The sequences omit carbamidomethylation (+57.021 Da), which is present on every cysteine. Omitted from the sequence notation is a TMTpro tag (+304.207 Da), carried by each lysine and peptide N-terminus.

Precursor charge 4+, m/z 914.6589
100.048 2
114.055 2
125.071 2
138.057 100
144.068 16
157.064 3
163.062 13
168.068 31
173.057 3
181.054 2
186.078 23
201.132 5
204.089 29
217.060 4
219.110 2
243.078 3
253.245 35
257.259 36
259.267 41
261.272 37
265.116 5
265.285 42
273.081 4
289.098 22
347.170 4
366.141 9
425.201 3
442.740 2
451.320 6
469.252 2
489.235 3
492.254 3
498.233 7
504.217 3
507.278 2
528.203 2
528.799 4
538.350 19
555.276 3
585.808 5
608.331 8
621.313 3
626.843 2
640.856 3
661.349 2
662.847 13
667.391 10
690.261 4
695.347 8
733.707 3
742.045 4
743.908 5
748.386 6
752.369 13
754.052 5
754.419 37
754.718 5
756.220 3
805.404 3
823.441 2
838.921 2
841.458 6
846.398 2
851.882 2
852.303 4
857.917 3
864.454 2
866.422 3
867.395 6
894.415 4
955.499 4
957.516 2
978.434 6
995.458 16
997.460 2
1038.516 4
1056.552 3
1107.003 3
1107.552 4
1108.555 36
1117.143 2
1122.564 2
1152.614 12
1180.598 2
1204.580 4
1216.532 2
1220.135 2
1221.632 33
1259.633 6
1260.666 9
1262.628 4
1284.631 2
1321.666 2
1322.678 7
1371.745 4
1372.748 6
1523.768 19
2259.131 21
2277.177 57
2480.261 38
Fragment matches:
| m/z | ion |
|---|---|
| 451.320 | y_1 |
| 538.350 | y_2 |
| 667.391 | y_3 |
| 754.419 | y_4 |
| 841.458 | y_5 |
| 955.499 | y_6 |
| 1056.552 | y_7 |
| 608.331 | b_3 |
| 695.347 | b_4 |
| 752.369 | b_5 |
| 867.395 | b_6 |
| 995.458 | b_7 |
| 1108.555 | b_8 |
| 1221.632 | b_9 |
| 1322.678 | b_10 |
| 1523.768 | b_12 |
| 823.441 | y_5-H2O |
| 469.252 | y_6-H2O^2 |
| 1152.614 | y_8-NH3 |
| 978.434 | b_7-NH3 |
| 1204.580 | b_9-NH3 |
| 138.057 | HexNAc fragment |
| 144.068 | HexNAc fragment |
| 168.068 | HexNAc-2H2O |
| 186.078 | HexNAc-H2O |
| 204.089 | HexNAc |
| 366.141 | HexHexNAc |
| 2277.177 | Y0 |
| 2480.261 | Y1 |
| 173.057 | GD internal |
Possible peptides: {"TSDSGDQLITNSSESK with an N-glycan of about 1378 Da, composition not settled": "90%"}
Neutral mass: 3654.606 Da

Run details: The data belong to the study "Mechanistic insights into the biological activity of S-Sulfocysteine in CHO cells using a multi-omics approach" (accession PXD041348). The sample was taken from Cricetulus griseus. Digest: trypsin. The instrument used was timsTOF Pro.